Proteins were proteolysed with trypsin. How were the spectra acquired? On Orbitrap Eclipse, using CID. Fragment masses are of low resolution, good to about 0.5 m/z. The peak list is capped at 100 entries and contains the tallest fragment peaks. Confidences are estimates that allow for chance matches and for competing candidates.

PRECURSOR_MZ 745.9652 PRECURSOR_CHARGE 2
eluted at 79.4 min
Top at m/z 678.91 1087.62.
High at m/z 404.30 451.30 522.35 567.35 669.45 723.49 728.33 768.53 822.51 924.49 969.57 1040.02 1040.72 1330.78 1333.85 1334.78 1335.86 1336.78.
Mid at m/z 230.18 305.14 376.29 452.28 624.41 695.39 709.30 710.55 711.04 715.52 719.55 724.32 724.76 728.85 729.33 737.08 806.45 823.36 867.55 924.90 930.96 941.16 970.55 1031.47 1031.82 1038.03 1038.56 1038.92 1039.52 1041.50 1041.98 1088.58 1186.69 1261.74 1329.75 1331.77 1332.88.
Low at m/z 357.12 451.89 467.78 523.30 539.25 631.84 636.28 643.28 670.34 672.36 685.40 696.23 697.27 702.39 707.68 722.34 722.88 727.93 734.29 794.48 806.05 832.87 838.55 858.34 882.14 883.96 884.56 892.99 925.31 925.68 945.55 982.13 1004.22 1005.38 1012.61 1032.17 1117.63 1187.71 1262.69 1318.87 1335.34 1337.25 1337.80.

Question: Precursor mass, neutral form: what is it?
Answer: Take the m/z, subtract 1.00728, multiply what remains by 2, and you get 1489.916 Da.

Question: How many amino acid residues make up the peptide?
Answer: A total of 8 residues.

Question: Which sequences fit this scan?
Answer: [TMTpro]-VYGVVFAK[TMTpro] (prob. 99%)

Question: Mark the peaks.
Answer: 376.29: a1; 404.30: b1; 451.30: y1; 522.35: y2; 523.30: y2 M+1; 567.35: b2; 624.41: b3; 669.45: y3; 670.34: y3 M+1; 723.49: b4; 724.32: b4 M+1; 737.08: p-H2O^2+; 768.53: y4; 794.48: a5; 822.51: b5; 823.36: b5 M+1; 867.55: y5; 924.49: y6; 969.57: b6; 970.55: b6 M+1; 1012.61: a7; 1040.72: b7; 1087.62: y7; 1088.58: y7 M+1

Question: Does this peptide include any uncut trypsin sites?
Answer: No.

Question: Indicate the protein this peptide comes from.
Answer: Putative serine protease (KY5_4342, A0A291QC37), residues 357 to 364.

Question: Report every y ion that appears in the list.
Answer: y1, y2, y3, y4, y5, y6 and y7.

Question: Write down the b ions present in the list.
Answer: b1, b2, b3, b4, b5, b6 and b7.